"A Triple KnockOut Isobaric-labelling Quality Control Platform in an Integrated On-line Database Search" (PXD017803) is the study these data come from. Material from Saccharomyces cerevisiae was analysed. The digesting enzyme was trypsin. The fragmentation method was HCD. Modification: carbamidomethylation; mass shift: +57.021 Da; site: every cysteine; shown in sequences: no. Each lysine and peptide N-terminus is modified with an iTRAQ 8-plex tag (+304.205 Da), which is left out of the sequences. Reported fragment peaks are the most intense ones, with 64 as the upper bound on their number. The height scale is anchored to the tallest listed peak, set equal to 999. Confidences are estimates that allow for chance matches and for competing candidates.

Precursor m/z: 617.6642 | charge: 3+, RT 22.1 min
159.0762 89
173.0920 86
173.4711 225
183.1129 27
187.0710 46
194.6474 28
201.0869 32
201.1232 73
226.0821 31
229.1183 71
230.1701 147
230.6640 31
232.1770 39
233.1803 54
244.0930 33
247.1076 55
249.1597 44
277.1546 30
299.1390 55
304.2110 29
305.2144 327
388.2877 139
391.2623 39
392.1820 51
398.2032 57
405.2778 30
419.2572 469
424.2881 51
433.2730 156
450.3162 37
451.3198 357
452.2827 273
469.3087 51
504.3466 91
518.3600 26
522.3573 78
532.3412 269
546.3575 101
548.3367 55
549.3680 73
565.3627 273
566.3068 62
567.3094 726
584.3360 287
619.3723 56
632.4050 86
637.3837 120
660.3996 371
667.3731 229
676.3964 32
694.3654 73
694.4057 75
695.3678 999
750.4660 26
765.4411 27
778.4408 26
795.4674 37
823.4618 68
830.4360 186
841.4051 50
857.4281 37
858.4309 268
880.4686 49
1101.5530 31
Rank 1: FDQYLDAENK [0.99]
Mods: only the fixed ones; Matched intensity: 56%; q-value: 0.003; Protein's organism: Saccharomyces cerevisiae; Residues the ladder does not order: none
Explained peaks: 451.3198 y1 | 565.3627 y2 | 694.4057 y3 | 765.4411 y4 | 880.4686 y5 | 452.2827 b1 | 567.3094 b2 | 695.3678 b3 | 858.4309 b4 | 548.3367 y2-NH3 | 676.3964 y3-H2O | 841.4051 b4-NH3 | 424.2881 a1 | 667.3731 a3 | 830.4360 a4 | 159.0762 int(DA-CO) | 173.0920 int(AE-CO) | 187.0710 int(DA) | 201.0869 int(AE) | 201.1232 int(LD-CO) | 229.1183 int(LD) | 244.0930 int(DQ) | 249.1597 int(YL-CO) | 277.1546 int(YL) | 392.1820 int(YLD) | 305.2144 intact tag